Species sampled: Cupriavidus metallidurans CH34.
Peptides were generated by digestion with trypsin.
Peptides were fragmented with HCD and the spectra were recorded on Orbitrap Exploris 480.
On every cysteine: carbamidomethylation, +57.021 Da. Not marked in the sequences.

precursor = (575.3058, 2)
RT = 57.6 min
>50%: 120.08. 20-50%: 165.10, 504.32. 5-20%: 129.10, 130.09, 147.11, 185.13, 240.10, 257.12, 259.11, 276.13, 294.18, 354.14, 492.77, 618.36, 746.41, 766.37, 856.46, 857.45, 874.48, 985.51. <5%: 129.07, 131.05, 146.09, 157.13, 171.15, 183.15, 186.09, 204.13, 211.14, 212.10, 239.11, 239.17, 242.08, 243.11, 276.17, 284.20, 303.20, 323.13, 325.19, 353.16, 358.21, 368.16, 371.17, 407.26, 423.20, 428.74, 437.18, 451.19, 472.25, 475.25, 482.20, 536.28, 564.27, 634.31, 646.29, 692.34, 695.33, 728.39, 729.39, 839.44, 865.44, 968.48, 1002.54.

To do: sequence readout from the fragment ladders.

The precursor at m/z 575.3058, charge 2+, has a neutral mass of 1148.597 Da.

y ladder from the C-terminus, baseline water + proton = 19.018:
y1 147.11: +128.09 = K
y2 294.18: +147.07 = F
y3 407.26: +113.08 = L/I
y4 504.32: +97.06 = P
y5 618.36: +114.04 = N
y6 746.41: +128.05 = Q
y7 874.48: +128.07 = Q
y8 1002.54: +128.06 = Q
How far from the last y ion to MH+? 147.06 = F

Stepping through the b ions from the N-terminus, beginning from a proton (1.007):
b2 276.13: +275.12 = a gap consistent with F + Q, or K + M(+15.99)
b? 646.29: +370.16 = an unresolved gap

The match is the peptide FQQQNPLFK. Its calculated mass is 1148.598 Da. Telling L from I takes more than these masses.

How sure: confident
Annotated peaks: 120.08 = immonium F; 504.32 = y4; 294.18 = y2; 276.13 = b2; 857.45 = y7-NH3; 874.48 = y7; 147.11 = y1; 259.11 = b2-NH3; 618.36 = y5; 985.51 = y8-NH3; 129.10 = y1-H2O; 746.41 = y6; 257.12 = internal-QQ; 130.09 = y1-NH3; 729.39 = y6-NH3; 211.14 = internal-PL; 183.15 = internal-PL-CO; 276.17 = y2-H2O; 358.21 = internal-PLF; 646.29 = b5; 371.17 = internal-QQN; 325.19 = internal-NPL; 407.26 = y3; 212.10 = internal-NP; 472.25 = internal-NPLF; 1002.54 = y8; 243.11 = internal-QN
Likely also present: IAVVAGYGDVGK [z=2] - 185.13 = b2; 204.13 = y2; 284.20 = b3; 303.20 = y3; 475.25 = y5; 695.33 = y7; 766.37 = y8; 865.44 = y9